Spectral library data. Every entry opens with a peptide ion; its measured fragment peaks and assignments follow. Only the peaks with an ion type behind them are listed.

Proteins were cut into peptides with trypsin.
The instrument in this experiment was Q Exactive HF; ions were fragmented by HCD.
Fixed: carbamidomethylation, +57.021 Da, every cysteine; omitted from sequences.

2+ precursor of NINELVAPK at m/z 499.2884
102.056 3.2% immonium E,
129.103 15.5% y1-H2O,
130.086 9.5% y1-NH3,
141.102 13.3% int. AP-CO,
147.113 18.8% y1,
169.097 4.2% int. AP,
185.165 3.1% int. LV-CO,
200.140 100.0% a2,
211.108 2.4% b2-NH3,
213.160 1.9% int. LV,
216.098 2.7% int. NE-CO,
226.082 2.7% int. NE-H2O,
226.155 6.7% y2-H2O,
228.135 11.2% b2,
244.093 14.6% int. NE,
244.166 43.2% y2,
284.198 3.3% int. LVA,
315.203 31.0% y3,
325.151 2.1% b3-NH3,
357.177 17.1% int. INE,
414.271 8.8% y4,
456.246 11.4% int. NELV,
527.355 9.1% y5,
656.398 7.4% y6,
753.417 3.0% y7-NH3,
770.441 35.9% y7
Probability correct: 99%